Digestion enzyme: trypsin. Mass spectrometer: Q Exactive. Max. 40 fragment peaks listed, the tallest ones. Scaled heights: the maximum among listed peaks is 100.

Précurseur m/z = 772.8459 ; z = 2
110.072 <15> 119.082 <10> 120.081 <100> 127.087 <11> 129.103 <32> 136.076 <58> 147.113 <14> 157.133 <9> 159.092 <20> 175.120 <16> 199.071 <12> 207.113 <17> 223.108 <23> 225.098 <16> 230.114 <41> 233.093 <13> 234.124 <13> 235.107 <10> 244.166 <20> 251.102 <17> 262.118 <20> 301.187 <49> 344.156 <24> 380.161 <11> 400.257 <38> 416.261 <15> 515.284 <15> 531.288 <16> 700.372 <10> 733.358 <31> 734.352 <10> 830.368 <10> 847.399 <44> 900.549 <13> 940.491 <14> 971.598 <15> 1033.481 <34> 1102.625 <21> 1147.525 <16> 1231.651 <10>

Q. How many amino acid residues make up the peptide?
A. Length: 13 residues.

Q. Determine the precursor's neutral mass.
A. The neutral mass is 1543.677 Da, from (m/z − 1.00728) × 2.

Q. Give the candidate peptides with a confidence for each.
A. YSFNWNSMDVGPK, 0.99

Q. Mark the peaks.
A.
| m/z | ion |
|---|---|
| 147.11 | y1 |
| 244.17 | y2 |
| 301.19 | y3 |
| 400.26 | y4 |
| 515.28 | y5 |
| 733.36 | y7 |
| 847.40 | y8 |
| 1033.48 | y9 |
| 1147.53 | y10 |
| 251.10 | b2 |
| 129.10 | y1-H2O |
| 830.37 | y8-NH3 |
| 233.09 | b2-H2O |
| 380.16 | b3-H2O |
| 223.11 | a2 |
| 207.11 | int(SF-CO) |
| 234.12 | int(FN-CO) |
| 235.11 | int(SF) |
| 262.12 | int(FN) |
| 120.08 | immonium F |
| 136.08 | immonium Y |
| 159.09 | immonium W |